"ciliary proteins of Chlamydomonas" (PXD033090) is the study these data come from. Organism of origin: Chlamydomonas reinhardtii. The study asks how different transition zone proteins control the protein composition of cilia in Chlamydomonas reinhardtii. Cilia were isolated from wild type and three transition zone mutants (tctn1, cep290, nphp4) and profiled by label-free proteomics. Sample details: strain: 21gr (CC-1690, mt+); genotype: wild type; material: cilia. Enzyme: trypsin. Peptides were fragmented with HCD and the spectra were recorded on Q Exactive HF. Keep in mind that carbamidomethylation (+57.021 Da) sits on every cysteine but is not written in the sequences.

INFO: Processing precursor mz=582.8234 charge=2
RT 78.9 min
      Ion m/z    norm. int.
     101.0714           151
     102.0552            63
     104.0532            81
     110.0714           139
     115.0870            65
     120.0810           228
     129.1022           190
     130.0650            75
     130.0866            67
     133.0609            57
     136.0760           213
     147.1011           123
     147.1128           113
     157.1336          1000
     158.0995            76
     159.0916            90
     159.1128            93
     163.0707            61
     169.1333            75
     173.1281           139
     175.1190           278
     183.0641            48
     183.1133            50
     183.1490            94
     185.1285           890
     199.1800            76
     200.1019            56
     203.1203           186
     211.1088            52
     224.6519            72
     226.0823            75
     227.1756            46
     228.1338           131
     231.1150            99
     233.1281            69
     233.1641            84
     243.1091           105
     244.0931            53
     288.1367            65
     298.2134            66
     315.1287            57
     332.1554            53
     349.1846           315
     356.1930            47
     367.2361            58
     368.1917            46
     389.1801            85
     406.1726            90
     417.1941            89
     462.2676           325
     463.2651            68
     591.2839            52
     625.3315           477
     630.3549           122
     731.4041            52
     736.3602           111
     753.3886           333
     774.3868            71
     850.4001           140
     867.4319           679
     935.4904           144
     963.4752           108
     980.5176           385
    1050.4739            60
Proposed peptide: ALLNQYLSSR (0.99)
Modified residues: none
Elemental formula: C51H85N15O16
Mass error: +2.0 ppm
Bonds covered: 7 of 9
Organism: Chlamydomonas reinhardtii
Precursor neutral mass: 1163.632 Da
Stretches of unproven order: A1-L2
Peak labels: 175.1190 y1, 349.1846 y3, 462.2676 y4, 625.3315 y5, 753.3886 y6, 867.4319 y7, 980.5176 y8, 185.1285 b2, 298.2134 b3, 332.1554 y3-NH3, 736.3602 y6-NH3, 368.1917 y6-H2O^2+, 850.4001 y7-NH3, 157.1336 a2, 199.1800 internal LL-CO, 227.1756 internal LL, 228.1338 internal LN, 243.1091 internal NQ, 356.1930 internal LNQ, 406.1726 internal NQY, 101.0714 imm(Q), 136.0760 imm(Y)